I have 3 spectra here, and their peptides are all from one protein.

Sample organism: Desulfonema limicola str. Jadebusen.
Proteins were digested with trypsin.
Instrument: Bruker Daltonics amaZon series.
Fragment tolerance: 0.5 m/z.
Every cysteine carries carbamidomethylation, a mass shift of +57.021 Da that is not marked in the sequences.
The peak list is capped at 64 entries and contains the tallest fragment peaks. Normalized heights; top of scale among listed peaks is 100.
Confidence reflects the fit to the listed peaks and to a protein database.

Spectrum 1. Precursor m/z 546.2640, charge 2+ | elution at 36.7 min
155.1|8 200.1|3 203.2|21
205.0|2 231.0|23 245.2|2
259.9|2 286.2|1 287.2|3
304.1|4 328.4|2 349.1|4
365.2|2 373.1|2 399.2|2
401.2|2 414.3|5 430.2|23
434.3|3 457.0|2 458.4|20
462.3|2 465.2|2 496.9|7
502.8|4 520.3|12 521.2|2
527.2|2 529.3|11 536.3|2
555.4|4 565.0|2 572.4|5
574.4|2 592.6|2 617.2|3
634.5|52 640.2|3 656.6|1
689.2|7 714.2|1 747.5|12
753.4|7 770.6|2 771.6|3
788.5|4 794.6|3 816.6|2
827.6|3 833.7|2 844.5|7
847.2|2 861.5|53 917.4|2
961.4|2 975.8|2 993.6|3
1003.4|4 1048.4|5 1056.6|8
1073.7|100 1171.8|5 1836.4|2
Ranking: {"VMNINSEER": "99%"}
Assigned peaks:
- y(7), 861.5
- y(5), 634.5
- a(2), 203.2
- b(4), 458.4
- y(6), 747.5
- y(4), 520.3
- y(7)-NH3, 844.5
- y(8)++, 496.9
- b(5), 572.4
- y(2), 304.1
- b(5)-NH3, 555.4
- b(7), 788.5
- y(2)-NH3, 287.2
- b(8), 917.4
- y(4) iso1, 521.2

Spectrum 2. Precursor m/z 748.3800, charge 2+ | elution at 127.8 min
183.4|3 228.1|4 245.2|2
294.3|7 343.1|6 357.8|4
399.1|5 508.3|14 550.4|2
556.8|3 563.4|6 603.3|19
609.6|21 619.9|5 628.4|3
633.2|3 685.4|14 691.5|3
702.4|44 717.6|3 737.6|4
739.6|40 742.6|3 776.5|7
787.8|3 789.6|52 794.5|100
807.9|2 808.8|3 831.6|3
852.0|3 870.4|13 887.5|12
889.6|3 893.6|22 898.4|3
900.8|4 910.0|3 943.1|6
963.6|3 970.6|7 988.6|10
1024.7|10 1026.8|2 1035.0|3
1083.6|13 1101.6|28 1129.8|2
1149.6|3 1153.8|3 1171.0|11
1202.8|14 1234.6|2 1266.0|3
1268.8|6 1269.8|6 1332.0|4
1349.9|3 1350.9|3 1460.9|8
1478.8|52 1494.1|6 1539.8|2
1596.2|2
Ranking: {"NLDEMVGQTLTFK": "99%"}
Assigned peaks:
- y(7), 794.5
- b(6), 702.4
- p-H2O++, 739.6
- b(10), 1101.6
- y(8), 893.6
- y(5), 609.6
- b(5), 603.3
- b(6)-NH3, 685.4
- y(4), 508.3
- b(11), 1202.8
- b(10)-H2O, 1083.6
- b(8)-NH3, 870.4
- b(8), 887.5
- b(9), 988.6
- y(9), 1024.7
- y(2), 294.3
- b(9)-H2O, 970.6
- y(7)-H2O, 776.5
- y(11), 1268.8
- y(11) iso1, 1269.8
- b(2), 228.1
- y(6), 737.6
- y(10), 1153.8
- y(12)++, 691.5

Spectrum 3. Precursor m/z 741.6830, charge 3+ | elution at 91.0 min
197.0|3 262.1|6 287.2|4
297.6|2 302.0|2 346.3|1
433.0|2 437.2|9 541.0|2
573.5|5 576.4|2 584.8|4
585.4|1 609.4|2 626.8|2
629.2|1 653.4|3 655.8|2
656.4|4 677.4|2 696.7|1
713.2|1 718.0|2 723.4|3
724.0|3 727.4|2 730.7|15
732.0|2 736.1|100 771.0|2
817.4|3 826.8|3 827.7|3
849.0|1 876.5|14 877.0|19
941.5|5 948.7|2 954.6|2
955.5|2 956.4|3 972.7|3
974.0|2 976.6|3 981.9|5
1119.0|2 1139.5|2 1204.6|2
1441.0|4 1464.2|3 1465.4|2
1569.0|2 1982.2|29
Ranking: {"QLTEDPWTTASEKYPVDSR": "99%"}
Assigned peaks:
- y(17), 1982.2
- y(15)++, 876.5
- y(2), 262.1
- b(17)++, 981.9
- y(5), 573.5
- y(15)+++, 584.8
- y(5)++, 287.2
- a(6), 656.4
- b(17)-H2O++, 972.7
- y(8)-NH3, 976.6
- y(7)++, 433.0
- y(10)++, 576.4

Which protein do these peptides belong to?
Small ribosomal subunit protein bS1 (rpsA1, A0A975B6P7).

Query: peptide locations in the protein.
NLDEMVGQTLTFK (176-188), QLTEDPWTTASEKYPVDSR (294-312), VMNINSEER (538-546).

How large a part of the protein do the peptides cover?
Coverage: 41 of 595 residues, 7%.